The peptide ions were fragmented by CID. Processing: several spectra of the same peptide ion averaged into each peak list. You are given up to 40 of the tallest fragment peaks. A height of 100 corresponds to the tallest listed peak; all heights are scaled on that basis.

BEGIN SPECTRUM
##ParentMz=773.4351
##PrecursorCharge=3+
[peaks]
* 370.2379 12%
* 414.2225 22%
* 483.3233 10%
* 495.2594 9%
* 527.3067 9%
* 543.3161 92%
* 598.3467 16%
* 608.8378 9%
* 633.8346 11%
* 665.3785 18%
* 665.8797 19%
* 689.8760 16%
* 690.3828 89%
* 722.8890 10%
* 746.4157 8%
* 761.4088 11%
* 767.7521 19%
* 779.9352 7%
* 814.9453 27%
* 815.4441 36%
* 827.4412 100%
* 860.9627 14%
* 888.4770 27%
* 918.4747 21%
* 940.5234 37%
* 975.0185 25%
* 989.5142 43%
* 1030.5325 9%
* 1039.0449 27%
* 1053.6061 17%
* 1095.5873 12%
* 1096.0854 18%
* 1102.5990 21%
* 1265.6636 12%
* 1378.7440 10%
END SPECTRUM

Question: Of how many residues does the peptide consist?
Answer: 19 residues long.

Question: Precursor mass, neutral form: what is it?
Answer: First m/z − 1.00728, then × 3: 2317.283 Da.

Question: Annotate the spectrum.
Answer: y5 = 543.3161 | y6 = 690.3828 | y7 = 827.4412 | y7^2 = 414.2225 | y8 = 940.5234 | y9 = 1053.6061 | y9^2 = 527.3067 | y10^2 = 608.8378 | y11^2 = 665.3785 | y12^2 = 722.8890 | y14^2 = 860.9627 | y15^2 = 918.4747 | y16^2 = 975.0185 | y17^2 = 1039.0449 | y18^2 = 1095.5873 | b3 = 370.2379 | b4 = 483.3233 | b5 = 598.3467 | b6 = 761.4088 | b8 = 989.5142 | b8^2 = 495.2594 | b9 = 1102.5990 | b10 = 1265.6636 | b11 = 1378.7440 | b11^2 = 689.8760 | b12^2 = 746.4157 | b13^2 = 814.9453 | b14^2 = 888.4770 | y17-NH3^2 = 1030.5325 | prec-NH3^3 = 767.7521 | y11^2 iso1 = 665.8797 | b13^2 iso1 = 815.4441 | y18^2 iso1 = 1096.0854

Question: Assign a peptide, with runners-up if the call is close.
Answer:
1) KLQLDYLDLYLIHFPVATR, 0.99

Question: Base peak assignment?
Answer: For m/z 827.4412, the assignment is y7: the last 7 residues (HFPVATR), charge 1+.

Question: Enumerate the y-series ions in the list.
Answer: y5, y6, y7, y8, y9, y10, y11, y12, y14, y15, y16, y17 and y18.

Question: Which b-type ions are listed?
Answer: b3, b4, b5, b6, b8, b9, b10, b11, b12, b13 and b14.